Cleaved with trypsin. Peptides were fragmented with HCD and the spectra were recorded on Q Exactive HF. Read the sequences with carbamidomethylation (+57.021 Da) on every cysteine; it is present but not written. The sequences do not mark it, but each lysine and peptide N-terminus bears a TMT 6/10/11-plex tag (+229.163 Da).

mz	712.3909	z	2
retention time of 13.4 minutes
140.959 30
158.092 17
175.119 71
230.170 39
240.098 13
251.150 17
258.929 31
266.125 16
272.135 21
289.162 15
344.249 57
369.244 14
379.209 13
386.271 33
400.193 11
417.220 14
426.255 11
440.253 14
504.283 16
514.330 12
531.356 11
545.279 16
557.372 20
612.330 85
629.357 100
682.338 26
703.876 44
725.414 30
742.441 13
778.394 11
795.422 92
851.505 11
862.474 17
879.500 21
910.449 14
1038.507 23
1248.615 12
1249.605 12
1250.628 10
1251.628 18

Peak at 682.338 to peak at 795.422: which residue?
The step is 113.084; leucine or isoleucine (L/I) has residue mass 113.084 and matches it.

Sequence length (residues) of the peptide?
Residue count: 9.

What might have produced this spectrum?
{"RQDLHQQNR": "99%"}

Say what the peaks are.
175.12 [y1+]; 289.16 [y2+]; 417.22 [y3+]; 545.28 [y4+]; 682.34 [y5+]; 795.42 [y6+]; 910.45 [y7+]; 1038.51 [y8+]; 386.27 [b1+]; 514.33 [b2+]; 629.36 [b3+]; 742.44 [b4+]; 879.50 [b5+]; 440.25 [b5++]; 504.28 [b6++]; 158.09 [y1-NH3+]; 272.14 [y2-NH3+]; 400.19 [y3-NH3+]; 778.39 [y6-NH3+]; 612.33 [b3-NH3+]; 725.41 [b4-NH3+]; 862.47 [b5-NH3+]; 851.51 [a5+]; 703.88 [precursor-NH3++]; 251.15 [LH internal]; 266.13 [HQ internal]; 379.21 [LHQ internal]; 230.17 [cleaved tag]

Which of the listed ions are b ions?
b1, b2, b3, b4, b5 and b6.

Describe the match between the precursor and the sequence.
The expected m/z is 712.3894, making the error +2.1 ppm.

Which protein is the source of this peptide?
Epithelial membrane protein 2 (Emp2, O88662), residues 125 to 133; it is shared, with other genes numbering 1.